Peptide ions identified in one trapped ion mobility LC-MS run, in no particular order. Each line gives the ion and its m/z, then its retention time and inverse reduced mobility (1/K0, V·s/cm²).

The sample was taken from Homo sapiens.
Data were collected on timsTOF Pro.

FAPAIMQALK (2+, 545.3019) RT 64.1 min; 1/K0 = 0.872
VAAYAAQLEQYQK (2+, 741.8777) RT 45.9 min; 1/K0 = 1.024
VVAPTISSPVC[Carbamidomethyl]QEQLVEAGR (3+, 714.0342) RT 63.2 min; 1/K0 = 0.895
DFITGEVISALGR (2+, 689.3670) RT 88.1 min; 1/K0 = 0.972
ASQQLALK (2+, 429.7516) RT 23.7 min; 1/K0 = 0.798
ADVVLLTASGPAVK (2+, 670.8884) RT 58.7 min; 1/K0 = 1.014
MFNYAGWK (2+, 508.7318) RT 52.7 min; 1/K0 = 0.821
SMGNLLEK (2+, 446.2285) RT 36.6 min; 1/K0 = 0.807
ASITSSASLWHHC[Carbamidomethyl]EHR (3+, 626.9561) RT 29.4 min; 1/K0 = 0.887
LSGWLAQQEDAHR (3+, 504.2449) RT 38.9 min; 1/K0 = 0.790
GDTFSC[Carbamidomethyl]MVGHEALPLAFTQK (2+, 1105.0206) RT 75.9 min; 1/K0 = 1.262
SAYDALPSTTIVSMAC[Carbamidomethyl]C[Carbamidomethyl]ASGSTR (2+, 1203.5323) RT 74.6 min; 1/K0 = 1.284
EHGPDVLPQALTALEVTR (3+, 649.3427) RT 76.9 min; 1/K0 = 0.861
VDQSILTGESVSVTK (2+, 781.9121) RT 52.8 min; 1/K0 = 1.052
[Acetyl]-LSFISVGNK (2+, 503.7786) RT 57.3 min; 1/K0 = 0.852
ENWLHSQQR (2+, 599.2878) RT 23.3 min; 1/K0 = 0.899
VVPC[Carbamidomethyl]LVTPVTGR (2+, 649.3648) RT 55.1 min; 1/K0 = 0.940
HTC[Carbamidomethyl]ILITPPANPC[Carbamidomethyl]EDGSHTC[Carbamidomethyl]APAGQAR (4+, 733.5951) RT 45.0 min; 1/K0 = 0.996
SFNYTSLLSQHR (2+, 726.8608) RT 54.9 min; 1/K0 = 1.064
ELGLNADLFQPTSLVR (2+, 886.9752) RT 88.4 min; 1/K0 = 1.091
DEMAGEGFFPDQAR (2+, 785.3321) RT 60.2 min; 1/K0 = 1.012
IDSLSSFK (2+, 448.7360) RT 39.6 min; 1/K0 = 0.801
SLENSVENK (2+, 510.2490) RT 20.9 min; 1/K0 = 0.846
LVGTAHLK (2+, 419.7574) RT 17.9 min; 1/K0 = 0.829
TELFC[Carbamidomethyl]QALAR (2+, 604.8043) RT 53.1 min; 1/K0 = 0.917
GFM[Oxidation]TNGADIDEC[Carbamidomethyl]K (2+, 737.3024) RT 35.0 min; 1/K0 = 0.982
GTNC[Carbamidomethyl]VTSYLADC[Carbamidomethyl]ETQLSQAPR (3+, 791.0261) RT 68.8 min; 1/K0 = 1.064
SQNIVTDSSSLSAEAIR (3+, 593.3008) RT 54.8 min; 1/K0 = 0.895
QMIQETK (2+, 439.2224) RT 15.1 min; 1/K0 = 0.802
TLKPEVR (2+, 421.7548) RT 17.6 min; 1/K0 = 0.810
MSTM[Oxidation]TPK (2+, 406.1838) RT 6.9 min; 1/K0 = 0.770
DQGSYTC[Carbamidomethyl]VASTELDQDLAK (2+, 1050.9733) RT 62.3 min; 1/K0 = 1.193
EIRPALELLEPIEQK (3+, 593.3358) RT 73.1 min; 1/K0 = 0.907
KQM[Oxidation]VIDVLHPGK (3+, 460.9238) RT 33.1 min; 1/K0 = 0.765
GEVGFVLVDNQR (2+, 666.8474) RT 56.9 min; 1/K0 = 0.970
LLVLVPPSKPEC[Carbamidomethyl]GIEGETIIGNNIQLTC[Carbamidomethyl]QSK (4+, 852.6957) RT 82.7 min; 1/K0 = 1.060